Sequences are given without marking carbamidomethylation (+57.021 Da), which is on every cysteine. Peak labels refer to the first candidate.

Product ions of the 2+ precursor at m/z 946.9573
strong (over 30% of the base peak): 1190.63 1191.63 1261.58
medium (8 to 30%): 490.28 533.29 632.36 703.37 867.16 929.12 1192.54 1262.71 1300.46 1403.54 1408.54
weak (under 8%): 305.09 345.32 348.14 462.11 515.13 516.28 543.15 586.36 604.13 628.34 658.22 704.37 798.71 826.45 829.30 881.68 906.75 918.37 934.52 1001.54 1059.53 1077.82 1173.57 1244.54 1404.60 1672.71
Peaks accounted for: y3 +TGK = 305.09, y5 +GQ = 490.28, y11 = 1190.63, y12 +A = 1261.58, y13 +F = 1408.54, y16++ +DAG = 826.45, b7 = 632.36, b8 +A = 703.37, b14 = 1403.54, y11-NH3 = 1173.57, y12-NH3 = 1244.54, y17-H2O++ = 867.16, b17-NH3 = 1672.71, a11 = 1001.54, b8 13C = 704.37, y11 13C = 1191.63, y12 13C = 1262.71, b14 13C = 1404.60
First choice: AAVDAGFAPNDM(ox)QVGQTGK
P(correct): 90%
PTMs: oxidation on M12; Monoisotopic mass: 1891.8734 Da; Explained intensity: 69%; Observed mass: 1891.900 Da

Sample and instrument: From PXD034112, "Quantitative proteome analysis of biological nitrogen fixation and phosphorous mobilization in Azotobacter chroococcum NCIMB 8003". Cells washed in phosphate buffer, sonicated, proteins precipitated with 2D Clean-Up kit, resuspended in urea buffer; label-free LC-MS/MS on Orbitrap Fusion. The sample: organism: Azotobacter chroococcum; strain: NCIMB 8003; material: cells. Cleavage enzyme: trypsin. Mass spectrometer Orbitrap Fusion, fragmentation CID. Fragments were measured at unit resolution, so match them within 0.5 m/z.